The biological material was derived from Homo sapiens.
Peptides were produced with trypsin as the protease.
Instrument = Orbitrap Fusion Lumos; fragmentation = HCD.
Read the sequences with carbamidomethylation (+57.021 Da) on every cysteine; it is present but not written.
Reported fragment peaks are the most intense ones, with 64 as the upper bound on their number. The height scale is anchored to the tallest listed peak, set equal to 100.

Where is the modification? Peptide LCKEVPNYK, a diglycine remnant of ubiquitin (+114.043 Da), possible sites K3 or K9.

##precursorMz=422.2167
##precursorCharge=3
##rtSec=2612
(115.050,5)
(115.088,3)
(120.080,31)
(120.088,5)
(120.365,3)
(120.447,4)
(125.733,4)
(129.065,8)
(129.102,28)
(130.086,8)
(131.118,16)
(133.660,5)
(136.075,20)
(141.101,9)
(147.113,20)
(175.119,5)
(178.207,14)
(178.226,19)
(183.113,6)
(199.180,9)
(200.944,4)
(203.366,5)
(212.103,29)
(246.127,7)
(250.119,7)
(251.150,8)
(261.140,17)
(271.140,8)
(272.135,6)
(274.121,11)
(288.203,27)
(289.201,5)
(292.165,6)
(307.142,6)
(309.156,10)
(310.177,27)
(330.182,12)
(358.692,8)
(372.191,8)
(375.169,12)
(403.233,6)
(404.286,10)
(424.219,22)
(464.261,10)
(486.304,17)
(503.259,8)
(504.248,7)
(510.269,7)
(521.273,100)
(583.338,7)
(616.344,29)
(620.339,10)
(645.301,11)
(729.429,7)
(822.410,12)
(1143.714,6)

The fragment evidence, y1+ at 147.113, y2+ at 310.177 and y4+ at 521.273, agrees with K3 but not with K9. Site assignment: K3 (LCK(gg)EVPNYK).

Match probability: 0.99
Annotation: 147.113 y1+, 310.177 y2+, 424.219 y3+, 521.273 y4+, 261.140 y4++, 620.339 y5+, 274.121 b2+, 645.301 b4+, 129.102 y1-H2O+, 130.086 y1-NH3+, 292.165 y2-H2O+, 503.259 y4-H2O+, 504.248 y4-NH3+, 250.119 b3-NH3++, 246.127 a2+, 375.169 internal PNY, 136.075 immonium Y